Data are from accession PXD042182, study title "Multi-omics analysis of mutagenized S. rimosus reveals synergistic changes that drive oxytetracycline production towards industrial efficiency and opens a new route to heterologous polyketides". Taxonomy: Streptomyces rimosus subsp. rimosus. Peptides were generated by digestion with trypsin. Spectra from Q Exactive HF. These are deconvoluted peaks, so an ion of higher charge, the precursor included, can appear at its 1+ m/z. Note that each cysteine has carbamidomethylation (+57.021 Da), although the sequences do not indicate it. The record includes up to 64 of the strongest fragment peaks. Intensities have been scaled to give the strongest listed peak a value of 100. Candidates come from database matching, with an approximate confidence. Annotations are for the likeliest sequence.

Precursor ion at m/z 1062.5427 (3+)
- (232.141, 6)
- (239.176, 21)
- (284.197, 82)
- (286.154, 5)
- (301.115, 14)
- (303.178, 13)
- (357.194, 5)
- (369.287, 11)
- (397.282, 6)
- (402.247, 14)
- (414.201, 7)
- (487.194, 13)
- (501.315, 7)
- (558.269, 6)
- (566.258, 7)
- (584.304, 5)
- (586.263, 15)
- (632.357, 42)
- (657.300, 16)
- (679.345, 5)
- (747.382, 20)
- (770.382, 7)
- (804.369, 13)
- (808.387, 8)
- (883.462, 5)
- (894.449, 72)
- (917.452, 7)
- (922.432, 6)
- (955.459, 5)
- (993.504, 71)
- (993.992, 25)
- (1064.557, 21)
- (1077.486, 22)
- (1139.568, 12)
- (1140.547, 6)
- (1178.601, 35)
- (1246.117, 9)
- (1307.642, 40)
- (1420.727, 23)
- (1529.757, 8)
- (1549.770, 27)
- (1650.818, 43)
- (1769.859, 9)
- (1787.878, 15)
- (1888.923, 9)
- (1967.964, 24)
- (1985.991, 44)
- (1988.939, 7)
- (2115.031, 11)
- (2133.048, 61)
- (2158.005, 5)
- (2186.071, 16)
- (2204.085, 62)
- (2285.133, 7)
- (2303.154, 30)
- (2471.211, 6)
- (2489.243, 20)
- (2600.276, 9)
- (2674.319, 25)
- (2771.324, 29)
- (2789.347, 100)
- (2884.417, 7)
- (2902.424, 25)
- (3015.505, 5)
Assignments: y2+ 232.141, b3+ 284.197, y3-NH3+ 286.154, internal-N[Deamidated]GQ 301.115, y3+ 303.178, internal-WVA 357.194, a4+ 369.287, b4+ 397.282, y4+ 402.247, internal-IN[Deamidated]GQ 414.201, internal-N[Deamidated]GQW 487.194, y5+ 501.315, internal-PTHTE 566.258, y6+ 632.357, internal-PTHTEL 679.345, y7+ 747.382, b8+ 883.462, y8+ 894.449, y10+ 1064.557, y11+ 1178.601, y12+ 1307.642, y13+ 1420.727, y14+ 1549.770, y15+ 1650.818, y16-H2O+ 1769.859, y16+ 1787.878, y17+ 1888.923, y18-H2O+ 1967.964, y18+ 1985.991, y19-H2O+ 2115.031, y19+ 2133.048, y20-H2O+ 2186.071, y20+ 2204.085, y21-H2O+ 2285.133, y21+ 2303.154, y22-H2O+ 2471.211, y22+ 2489.243, y23-NH3+ 2600.276, y24+ 2674.319, y25-H2O+ 2771.324, y25+ 2789.347, y26-H2O+ 2884.417, y26+ 2902.424, y27+ 3015.505
Putative peptide: VALIN[Deamidated]GQWVAFPTHTELENAVFDMVVAGR - high
PTMs: deamidation on N5; Formula: C145H221N37O42S; Monoisotopic mass: 3184.6016 Da; Precursor mass error: +1.5 ppm; Explained intensity: 79%; Bond coverage: 24 of 28; Protein match: Polyribonucleotide nucleotidyltransferase (pnp, A0ABY3YWZ8); Protein's organism: Streptomyces rimosus; Order taken from the database: V1-A2, G6-Q7, A20-V21, G28-R29